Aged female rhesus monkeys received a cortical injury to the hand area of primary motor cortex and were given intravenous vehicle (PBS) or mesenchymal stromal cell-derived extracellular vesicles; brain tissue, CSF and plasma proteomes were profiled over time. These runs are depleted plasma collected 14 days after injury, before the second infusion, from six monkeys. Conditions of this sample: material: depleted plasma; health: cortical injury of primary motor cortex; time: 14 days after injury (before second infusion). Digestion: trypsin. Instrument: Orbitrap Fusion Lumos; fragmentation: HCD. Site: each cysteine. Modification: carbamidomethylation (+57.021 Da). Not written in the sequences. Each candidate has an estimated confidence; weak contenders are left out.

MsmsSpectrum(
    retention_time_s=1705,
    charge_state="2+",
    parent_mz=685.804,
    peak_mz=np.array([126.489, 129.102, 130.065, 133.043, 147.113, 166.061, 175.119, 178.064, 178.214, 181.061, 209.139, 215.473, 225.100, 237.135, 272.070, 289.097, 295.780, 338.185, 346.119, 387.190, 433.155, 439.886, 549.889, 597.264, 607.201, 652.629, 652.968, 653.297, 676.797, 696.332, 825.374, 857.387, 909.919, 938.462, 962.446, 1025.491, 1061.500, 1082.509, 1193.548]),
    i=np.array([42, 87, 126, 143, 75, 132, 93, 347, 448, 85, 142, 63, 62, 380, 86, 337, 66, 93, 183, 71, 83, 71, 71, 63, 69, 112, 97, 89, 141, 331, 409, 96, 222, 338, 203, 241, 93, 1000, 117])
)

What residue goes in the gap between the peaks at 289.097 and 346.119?
Spacing 57.022 -> glycine (G), residue mass 57.021.

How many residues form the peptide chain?
11 residues long.

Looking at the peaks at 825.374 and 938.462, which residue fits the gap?
They sit 113.088 apart, and that matches leucine or isoleucine (L/I) (residue mass 113.084).

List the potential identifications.
CQGSLETQEYR
Conf.: 0.99
Could also be: none close

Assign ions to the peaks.
133.043 -> a1 | 175.119 -> y1 | 272.070 -> b2-NH3 | 289.097 -> b2 | 338.185 -> y2 | 346.119 -> b3 | 387.190 -> internal GSLE | 433.155 -> b4 | 676.797 -> precursor-H2O 2+ | 696.332 -> y5 | 825.374 -> y6 | 938.462 -> y7 | 1025.491 -> y8 | 1082.509 -> y9 | 1193.548 -> y10-NH3

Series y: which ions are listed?
y1, y2, y5, y6, y7, y8 and y9.